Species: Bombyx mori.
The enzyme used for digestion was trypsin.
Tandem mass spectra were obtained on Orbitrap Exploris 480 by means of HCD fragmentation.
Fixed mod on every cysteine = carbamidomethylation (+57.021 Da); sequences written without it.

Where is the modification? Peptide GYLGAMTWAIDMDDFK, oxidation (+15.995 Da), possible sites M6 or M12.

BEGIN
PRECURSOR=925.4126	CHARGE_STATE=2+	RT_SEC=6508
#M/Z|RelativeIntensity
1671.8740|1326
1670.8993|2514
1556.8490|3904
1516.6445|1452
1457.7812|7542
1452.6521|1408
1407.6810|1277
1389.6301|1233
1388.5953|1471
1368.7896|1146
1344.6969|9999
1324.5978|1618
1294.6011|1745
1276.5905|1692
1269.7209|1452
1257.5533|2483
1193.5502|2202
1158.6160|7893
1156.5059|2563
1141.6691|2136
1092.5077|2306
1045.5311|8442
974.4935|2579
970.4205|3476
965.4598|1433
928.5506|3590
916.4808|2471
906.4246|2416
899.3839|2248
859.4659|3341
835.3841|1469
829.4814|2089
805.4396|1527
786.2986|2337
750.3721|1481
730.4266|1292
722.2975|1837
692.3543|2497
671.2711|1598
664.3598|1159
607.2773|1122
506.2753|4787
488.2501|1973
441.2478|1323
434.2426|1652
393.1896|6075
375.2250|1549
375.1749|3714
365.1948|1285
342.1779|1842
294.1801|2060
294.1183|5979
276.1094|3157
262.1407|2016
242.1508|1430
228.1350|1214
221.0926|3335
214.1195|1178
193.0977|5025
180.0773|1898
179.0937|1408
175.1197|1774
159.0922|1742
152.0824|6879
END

M12, not M6, is consistent with y8+ at 970.4205, y9+ at 1156.5059 and y10+ at 1257.5533. The modification is placed on M12, which gives GYLGAMTWAIDM[Oxidation]DDFK.

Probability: 99%
Assigned peaks: 294.18 (y2+); 671.27 (y5+); 786.30 (y6+); 899.38 (y7+); 970.42 (y8+); 1156.51 (y9+); 1257.55 (y10+); 1388.60 (y11+); 1516.64 (y13+); 221.09 (b2+); 607.28 (y5-CH4SO+); 722.30 (y6-CH4SO+); 835.38 (y7-CH4SO+); 906.42 (y8-CH4SO+); 1092.51 (y9-CH4SO+); 1193.55 (y10-CH4SO+); 1324.60 (y11-CH4SO+); 1452.65 (y13-CH4SO+); 193.10 (a2+); 159.09 (imm(W))
Probable second peptide in the scan: KSLEYESQGQGSIVQNVVNNLIIDK [z=3] - 262.14 (y2+); 375.23 (y3+); 750.37 (b6+); 829.48 (y7+); 928.55 (y8+); 965.46 (b8+); 1269.72 (y11+); 1294.60 (b12+); 1368.79 (y12+); 1407.68 (b13+)